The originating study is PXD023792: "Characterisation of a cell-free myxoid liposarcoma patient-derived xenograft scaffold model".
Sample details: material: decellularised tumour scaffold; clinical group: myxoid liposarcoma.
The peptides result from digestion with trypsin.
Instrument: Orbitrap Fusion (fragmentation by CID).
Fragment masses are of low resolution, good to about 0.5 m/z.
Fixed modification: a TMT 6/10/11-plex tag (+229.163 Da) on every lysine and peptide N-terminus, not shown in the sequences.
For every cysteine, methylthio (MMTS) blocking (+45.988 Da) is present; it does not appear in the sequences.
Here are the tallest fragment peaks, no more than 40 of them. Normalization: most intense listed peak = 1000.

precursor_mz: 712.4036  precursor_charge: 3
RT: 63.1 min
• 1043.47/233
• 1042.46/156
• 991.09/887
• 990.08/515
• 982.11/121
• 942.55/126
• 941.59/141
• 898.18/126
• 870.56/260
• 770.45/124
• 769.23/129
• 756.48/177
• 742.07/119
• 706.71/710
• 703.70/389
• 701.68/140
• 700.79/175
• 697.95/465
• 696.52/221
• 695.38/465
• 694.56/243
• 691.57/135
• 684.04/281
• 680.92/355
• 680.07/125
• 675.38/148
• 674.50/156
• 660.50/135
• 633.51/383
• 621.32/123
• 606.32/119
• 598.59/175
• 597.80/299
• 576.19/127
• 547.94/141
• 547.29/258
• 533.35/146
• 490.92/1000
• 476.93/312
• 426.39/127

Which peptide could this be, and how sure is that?
KYTEITATYFQGVR 99%

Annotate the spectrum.
y5 = 606.32, y6 = 769.23, y7 = 870.56, y8 = 941.59, y9 = 1042.46, b3 2+ = 426.39, b4 2+ = 490.92, b5 2+ = 547.29, b6 2+ = 597.80, b7 2+ = 633.51, b8 2+ = 684.04, b9-H2O 2+ = 756.48, parent-H2O 3+ = 706.71

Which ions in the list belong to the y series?
y5, y6, y7, y8 and y9.

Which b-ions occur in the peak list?
b3, b4, b5, b6, b7 and b8.

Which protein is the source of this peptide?
Glycogen debranching enzyme (AGL, P35573), residues 511 to 524.

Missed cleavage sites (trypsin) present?
It contains 1, located after K1.